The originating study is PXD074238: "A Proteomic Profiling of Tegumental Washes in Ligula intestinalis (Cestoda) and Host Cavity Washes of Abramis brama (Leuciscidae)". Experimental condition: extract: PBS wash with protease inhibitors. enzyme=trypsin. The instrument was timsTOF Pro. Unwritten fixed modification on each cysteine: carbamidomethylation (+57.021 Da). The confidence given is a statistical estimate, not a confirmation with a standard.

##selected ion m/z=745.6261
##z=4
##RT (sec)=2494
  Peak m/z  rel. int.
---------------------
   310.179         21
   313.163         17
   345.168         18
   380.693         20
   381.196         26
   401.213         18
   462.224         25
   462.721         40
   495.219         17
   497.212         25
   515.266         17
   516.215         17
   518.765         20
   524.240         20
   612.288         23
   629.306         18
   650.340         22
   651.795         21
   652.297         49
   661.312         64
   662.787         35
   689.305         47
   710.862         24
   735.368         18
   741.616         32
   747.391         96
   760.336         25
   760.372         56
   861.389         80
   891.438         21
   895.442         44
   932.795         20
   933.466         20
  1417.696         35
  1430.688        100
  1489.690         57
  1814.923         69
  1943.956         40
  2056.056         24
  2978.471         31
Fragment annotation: 380.693 = b7(2+), 462.224 = b8(2+), 495.219 = y4, 515.266 = y14(3+), 518.765 = b9(2+), 524.240 = b5, 651.795 = y12(2+), 661.312 = b6, 689.305 = y6, 760.336 = y7, 760.372 = b7, 861.389 = y8, 1430.688 = y13, 1814.923 = y17, 1943.956 = y18
Best hit: ALSDHHVYLEGTLLKPNMVTAGHSCTK
Confidence: 99%
Error: +0.4 ppm; Observed mass: 2978.475 Da